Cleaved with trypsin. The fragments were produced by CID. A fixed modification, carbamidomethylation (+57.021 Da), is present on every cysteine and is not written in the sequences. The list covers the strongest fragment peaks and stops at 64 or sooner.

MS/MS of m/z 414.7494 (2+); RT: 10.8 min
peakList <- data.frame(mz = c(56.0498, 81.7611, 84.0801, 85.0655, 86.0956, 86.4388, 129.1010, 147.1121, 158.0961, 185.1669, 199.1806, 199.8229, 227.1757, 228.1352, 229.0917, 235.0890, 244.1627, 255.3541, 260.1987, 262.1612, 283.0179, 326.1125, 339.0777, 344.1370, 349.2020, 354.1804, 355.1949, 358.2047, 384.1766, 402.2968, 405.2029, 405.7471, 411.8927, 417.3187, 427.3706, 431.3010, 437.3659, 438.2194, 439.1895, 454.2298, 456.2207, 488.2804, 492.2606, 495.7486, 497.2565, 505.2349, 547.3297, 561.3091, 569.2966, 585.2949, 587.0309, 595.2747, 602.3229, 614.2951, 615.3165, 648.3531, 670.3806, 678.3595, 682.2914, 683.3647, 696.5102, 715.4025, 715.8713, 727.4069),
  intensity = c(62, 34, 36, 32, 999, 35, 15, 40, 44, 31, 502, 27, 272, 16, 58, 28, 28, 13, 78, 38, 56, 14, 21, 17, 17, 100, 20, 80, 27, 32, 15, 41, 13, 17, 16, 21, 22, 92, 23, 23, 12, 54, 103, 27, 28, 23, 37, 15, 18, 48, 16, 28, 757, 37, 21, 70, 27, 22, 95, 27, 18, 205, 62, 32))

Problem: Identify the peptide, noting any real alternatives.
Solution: LLNNNIK (fairly high, 95%)

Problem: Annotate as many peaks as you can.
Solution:
imm L/I	86.0956
y5	602.3229
a2	199.1806
b2	227.1757
y6	715.4025
y6²⁺	358.2047
y2	260.1987
internal NN	229.0917
y4	488.2804
y5-NH3	585.2949
parent-H2O²⁺	405.7471
y1	147.1121
imm K-NH3	84.0801
b5	569.2966
internal LN	228.1352
y1-H2O	129.1010
internal LNNN	456.2207

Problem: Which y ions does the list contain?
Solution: y1, y2, y4, y5 and y6.

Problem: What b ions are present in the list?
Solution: b2 and b5.

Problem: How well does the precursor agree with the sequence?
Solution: Against the calculated m/z of 414.7505, the error is -2.7 ppm.